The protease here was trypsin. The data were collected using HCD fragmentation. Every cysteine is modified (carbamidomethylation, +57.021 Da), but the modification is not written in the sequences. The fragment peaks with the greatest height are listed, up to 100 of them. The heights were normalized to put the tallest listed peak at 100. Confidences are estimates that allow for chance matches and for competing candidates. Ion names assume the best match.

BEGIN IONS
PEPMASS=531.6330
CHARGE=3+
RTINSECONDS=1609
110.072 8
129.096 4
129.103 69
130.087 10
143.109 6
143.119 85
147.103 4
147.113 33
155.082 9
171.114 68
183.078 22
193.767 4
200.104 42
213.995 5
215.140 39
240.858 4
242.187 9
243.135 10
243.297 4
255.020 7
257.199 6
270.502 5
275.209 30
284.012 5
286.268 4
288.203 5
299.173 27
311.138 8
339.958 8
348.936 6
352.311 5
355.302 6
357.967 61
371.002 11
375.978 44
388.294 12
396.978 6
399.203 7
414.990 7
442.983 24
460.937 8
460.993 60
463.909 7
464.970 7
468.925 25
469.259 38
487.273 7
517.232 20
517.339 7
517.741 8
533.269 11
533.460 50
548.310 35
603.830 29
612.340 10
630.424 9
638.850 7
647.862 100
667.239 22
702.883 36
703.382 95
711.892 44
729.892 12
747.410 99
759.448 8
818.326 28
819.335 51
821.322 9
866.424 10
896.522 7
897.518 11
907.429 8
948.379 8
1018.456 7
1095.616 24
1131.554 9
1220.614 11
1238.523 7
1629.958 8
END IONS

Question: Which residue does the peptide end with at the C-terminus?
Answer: K, lysine.

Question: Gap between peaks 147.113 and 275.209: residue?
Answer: The difference is 128.096, which corresponds to lysine (K), residue mass 128.095.

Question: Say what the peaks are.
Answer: immonium H at 110.07, y1-H2O at 129.10, y1-NH3 at 130.09, a2 at 143.12, y1 at 147.11, b2 at 171.11, internal AQ at 200.10, internal EL-CO at 215.14, internal IK at 242.19, internal EL at 243.14, y2-H2O at 257.20, y2 at 275.21, b3 at 299.17, y3 at 388.29, internal AQAQ at 399.20, y4 at 517.34, y9++ at 548.31, y10-NH3++ at 603.83, y10++ at 612.34, y5 at 630.42, y11-H2O++ at 638.85, y11++ at 647.86, y12-H2O++ at 702.88, y12-NH3++ at 703.38, y12++ at 711.89, y13++ at 747.41, y7 at 896.52, y9 at 1095.62

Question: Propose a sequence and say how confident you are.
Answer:
1) VAQAQAQHELEIKK: high, 99%

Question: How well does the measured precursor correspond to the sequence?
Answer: The m/z calculates to 531.6300, so the error is +5.6 ppm.

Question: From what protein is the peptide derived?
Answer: Centrosomal protein of 131 kDa (CEP131, Q9UPN4), residues 666 to 679.